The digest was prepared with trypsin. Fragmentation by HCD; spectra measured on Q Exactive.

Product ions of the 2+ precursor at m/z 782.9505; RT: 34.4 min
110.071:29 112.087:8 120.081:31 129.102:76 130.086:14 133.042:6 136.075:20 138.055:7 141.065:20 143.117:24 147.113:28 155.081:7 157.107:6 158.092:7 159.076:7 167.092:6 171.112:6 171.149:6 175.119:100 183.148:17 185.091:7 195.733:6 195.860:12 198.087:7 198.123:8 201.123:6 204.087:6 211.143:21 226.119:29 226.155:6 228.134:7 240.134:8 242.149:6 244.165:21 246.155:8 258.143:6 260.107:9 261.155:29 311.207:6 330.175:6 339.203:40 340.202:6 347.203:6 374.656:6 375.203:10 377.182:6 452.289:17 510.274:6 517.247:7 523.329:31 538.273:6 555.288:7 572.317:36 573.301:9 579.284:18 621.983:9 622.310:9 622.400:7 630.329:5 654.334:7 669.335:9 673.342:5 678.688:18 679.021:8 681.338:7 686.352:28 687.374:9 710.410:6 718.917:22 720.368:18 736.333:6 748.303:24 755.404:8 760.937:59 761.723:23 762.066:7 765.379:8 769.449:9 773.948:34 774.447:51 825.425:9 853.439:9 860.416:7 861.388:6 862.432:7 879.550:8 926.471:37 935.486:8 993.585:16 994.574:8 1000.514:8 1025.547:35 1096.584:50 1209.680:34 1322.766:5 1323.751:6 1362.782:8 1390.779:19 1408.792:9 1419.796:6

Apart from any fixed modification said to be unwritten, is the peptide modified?
The answer is yes: carbamidomethylation on the N-terminus.

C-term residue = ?
R, arginine.

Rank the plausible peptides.
(+57.02)-APIIAVTRNPQTAR
Certainty: probable
Competing matches: -

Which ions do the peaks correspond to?
175.119 is y1; 246.155 is y2; 347.203 is y3; 572.317 is y5; 686.352 is y6; 718.917 is y13++; 226.119 is b2; 339.203 is b3; 452.289 is b4; 523.329 is b5; 622.400 is b6; 879.550 is b8; 993.585 is b9; 1390.779 is b13; 157.107 is y1-H2O; 158.092 is y1-NH3; 330.175 is y3-NH3; 555.288 is y5-NH3; 669.335 is y6-NH3; 825.425 is y7-NH3; 926.471 is y8-NH3; 1025.547 is y9-NH3; 1096.584 is y10-NH3; 1209.680 is y11-NH3; 1322.766 is y12-NH3; 1419.796 is y13-NH3; 710.410 is y13-NH3++; 687.374 is b13-NH3++; 198.123 is a2; 311.207 is a3; 1362.782 is a13; 773.948 is parent-H2O++; 774.447 is parent-NH3++; 143.117 is internal AV-CO; 171.112 is internal AV; 183.148 is internal PI-CO; 201.123 is internal VT; 211.143 is internal PI; 112.087 is Imm-R-NH3

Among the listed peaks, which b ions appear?
b2, b3, b4, b5, b6, b8, b9 and b13.